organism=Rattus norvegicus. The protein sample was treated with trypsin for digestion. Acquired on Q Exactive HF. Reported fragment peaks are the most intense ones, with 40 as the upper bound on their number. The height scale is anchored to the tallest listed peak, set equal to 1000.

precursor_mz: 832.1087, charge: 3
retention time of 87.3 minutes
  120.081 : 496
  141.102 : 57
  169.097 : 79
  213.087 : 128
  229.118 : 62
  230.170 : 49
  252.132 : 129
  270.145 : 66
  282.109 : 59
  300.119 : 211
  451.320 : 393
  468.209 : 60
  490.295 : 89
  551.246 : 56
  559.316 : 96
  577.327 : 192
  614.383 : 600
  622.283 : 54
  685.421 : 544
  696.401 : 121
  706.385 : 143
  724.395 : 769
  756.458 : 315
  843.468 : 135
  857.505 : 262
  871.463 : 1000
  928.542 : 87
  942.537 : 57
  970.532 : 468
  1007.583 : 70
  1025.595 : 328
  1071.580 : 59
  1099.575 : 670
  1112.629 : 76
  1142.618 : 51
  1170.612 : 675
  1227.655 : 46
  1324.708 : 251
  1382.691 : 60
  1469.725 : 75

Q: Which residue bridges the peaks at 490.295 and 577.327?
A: It works out to 87.032, which fits serine (S) (residue mass 87.032).

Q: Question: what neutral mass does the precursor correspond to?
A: 2493.304 Da. Working: subtract the proton mass 1.00728 from the m/z, then multiply by 3.

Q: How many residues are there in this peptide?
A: Length: 18 residues.

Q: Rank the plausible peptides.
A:
* [TMTpro]-GQSFFVEAPDSPATAAYK[TMTpro] (99%)

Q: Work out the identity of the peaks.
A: y1 451.32 | y2 614.38 | y3 685.42 | y4 756.46 | y5 857.51 | y6 928.54 | y7 1025.60 | y8 1112.63 | y9 1227.66 | y10 1324.71 | b2 490.30 | b3 577.33 | b4 724.40 | b5 871.46 | b6 970.53 | b7 1099.58 | b8 1170.61 | b10 1382.69 | b11 1469.73 | y7-H2O 1007.58 | b3-H2O 559.32 | b4-H2O 706.39 | a4 696.40 | a5 843.47 | a6 942.54 | a7 1071.58 | a8 1142.62 | internal AP-CO 141.10 | internal AP 169.10 | internal PD 213.09 | internal VE 229.12 | internal PAT-H2O 252.13 | internal PAT 270.15 | internal PDS-H2O 282.11 | internal PDS 300.12 | internal PDSPA 468.21 | imm. F 120.08

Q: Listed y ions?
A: y1, y2, y3, y4, y5, y6, y7, y8, y9 and y10.

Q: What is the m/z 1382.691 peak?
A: The peak at m/z 1382.691 belongs to b10, i.e. the first 10 residues (GQSFFVEAPD), charge 1+.

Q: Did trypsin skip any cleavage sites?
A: Missed sites: 0.